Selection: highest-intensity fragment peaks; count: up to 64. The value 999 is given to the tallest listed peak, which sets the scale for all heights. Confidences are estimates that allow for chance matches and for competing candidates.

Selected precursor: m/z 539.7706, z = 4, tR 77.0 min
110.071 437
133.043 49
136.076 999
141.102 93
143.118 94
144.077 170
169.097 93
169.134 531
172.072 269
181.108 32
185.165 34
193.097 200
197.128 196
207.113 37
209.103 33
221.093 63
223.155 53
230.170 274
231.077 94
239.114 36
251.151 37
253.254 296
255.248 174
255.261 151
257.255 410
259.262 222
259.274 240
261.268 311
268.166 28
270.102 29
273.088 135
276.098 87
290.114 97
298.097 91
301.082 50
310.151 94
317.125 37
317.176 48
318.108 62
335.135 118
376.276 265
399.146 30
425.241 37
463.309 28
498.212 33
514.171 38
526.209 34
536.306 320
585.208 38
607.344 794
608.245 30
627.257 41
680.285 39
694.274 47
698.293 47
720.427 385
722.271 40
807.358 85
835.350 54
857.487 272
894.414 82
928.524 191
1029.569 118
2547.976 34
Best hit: NGYAPVLDC(cam)HTAHIAC(cam)K(tmt)
Assignment confidence: 99%
Modifications: carbamidomethylation on C9, carbamidomethylation on C16 and a TMT 6/10/11-plex tag on K17
Elemental formula: C90[13C]4H147N26[15N]O27S2
Theoretical neutral mass: 2155.0506 Da
Precursor error: +1.3 ppm
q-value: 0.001
Observed mass: 2155.053 Da
Residues the ladder does not order: N1-G2, A4-H10
Annotation:
- 110.071: immonium H
- 133.043: immonium C(cam)
- 136.076: immonium Y
- 141.102: int. AP-CO
- 144.077: a2
- 169.097: int. AP
- 169.134: int. PV-CO
- 172.072: b2
- 181.108: int. AH-CO
- 193.097: int. GY-CO
- 197.128: int. PV
- 209.103: int. AH
- 221.093: int. GY
- 223.155: int. HI-CO
- 230.170: whole tag
- 239.114: int. HT
- 251.151: int. HI
- 268.166: int. APV
- 270.102: int. C(cam)H-CO
- 298.097: int. C(cam)H
- 310.151: int. HTA
- 317.125: b3-H2O
- 318.108: b3-NH3
- 335.135: b3
- 376.276: y1
- 399.146: int. C(cam)HT
- 425.241: int. PVLD
- 514.171: int. DC(cam)HT
- 526.209: int. LDC(cam)H
- 536.306: y2
- 607.344: y3
- 720.427: y4
- 857.487: y5
- 928.524: y6
- 1029.569: y7

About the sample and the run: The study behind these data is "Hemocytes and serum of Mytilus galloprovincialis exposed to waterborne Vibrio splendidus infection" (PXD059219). Sample from Mytilus galloprovincialis. Sample conditions: run type: fraction series; material: hemocytes; tmt mix: 5 control and 5 Vibrio splendidus infected pools; fraction: high pH fraction 4. Proteolytic enzyme: trypsin. MS/MS acquired on LTQ Orbitrap Elite.